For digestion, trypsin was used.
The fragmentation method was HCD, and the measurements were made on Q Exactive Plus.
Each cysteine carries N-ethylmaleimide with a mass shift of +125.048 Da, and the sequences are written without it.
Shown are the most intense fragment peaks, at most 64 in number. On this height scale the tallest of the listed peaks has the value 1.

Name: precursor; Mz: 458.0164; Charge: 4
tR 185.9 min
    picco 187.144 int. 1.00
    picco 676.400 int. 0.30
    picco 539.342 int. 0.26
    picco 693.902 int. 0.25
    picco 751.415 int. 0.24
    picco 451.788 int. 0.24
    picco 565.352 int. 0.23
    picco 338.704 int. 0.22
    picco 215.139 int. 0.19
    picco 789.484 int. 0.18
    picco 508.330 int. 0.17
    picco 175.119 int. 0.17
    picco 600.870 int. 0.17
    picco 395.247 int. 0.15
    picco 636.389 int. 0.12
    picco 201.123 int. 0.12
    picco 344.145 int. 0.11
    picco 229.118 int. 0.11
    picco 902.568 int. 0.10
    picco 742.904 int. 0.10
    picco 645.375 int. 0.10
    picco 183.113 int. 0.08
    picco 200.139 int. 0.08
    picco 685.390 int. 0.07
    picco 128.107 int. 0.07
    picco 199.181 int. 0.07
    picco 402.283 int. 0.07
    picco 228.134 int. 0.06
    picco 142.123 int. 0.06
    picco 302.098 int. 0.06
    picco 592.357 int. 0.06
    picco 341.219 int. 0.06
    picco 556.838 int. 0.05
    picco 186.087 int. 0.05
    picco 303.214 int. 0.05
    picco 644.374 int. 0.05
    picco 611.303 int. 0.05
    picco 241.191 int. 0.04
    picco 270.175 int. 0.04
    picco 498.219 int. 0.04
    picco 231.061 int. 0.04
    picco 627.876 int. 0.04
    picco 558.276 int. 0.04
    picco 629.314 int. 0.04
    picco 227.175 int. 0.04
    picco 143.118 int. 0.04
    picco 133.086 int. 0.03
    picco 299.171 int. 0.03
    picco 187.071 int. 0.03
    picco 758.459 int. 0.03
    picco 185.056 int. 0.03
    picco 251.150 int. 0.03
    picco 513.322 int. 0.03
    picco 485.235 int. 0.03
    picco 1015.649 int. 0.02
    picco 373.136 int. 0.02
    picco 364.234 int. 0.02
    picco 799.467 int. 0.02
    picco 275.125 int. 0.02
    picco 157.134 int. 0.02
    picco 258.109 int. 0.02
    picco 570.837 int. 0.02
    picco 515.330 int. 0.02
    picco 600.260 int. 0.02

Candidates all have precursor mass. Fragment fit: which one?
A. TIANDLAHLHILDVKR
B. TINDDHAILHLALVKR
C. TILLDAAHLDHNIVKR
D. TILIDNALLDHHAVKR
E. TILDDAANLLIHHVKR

Result: E, TILDDAANLLIHHVKR.

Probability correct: 99%
Labelled peaks:
ion	m/z
y1	175.119
AN internal	186.087
DA internal	187.071
a2	187.144
IL-28 internal	199.181
NL-28 internal	200.139
LD-28 internal	201.123
b2	215.139
IL internal	227.175
NL internal	228.134
LD internal	229.118
DD internal	231.061
IH internal	251.150
DAA internal	258.109
y4^2	270.175
HH internal	275.125
ANL internal	299.171
DDA internal	302.098
y2	303.214
y5^2	338.704
NLL internal	341.219
LDD internal	344.145
LIH internal	364.234
DDAA internal	373.136
y6^2	395.247
y3	402.283
y7^2	451.788
y8^2	508.330
y4	539.342
y9-17^2	556.838
b5	558.276
y9^2	565.352
y10-17^2	592.357
y10^2	600.870
b6-18	611.303
y11-17^2	627.876
b6	629.314
y11^2	636.389
y5	676.400
y12-17^2	685.390
y12^2	693.902
y13-17^2	742.904
y13^2	751.415
y6	789.484
y7	902.568
y8	1015.649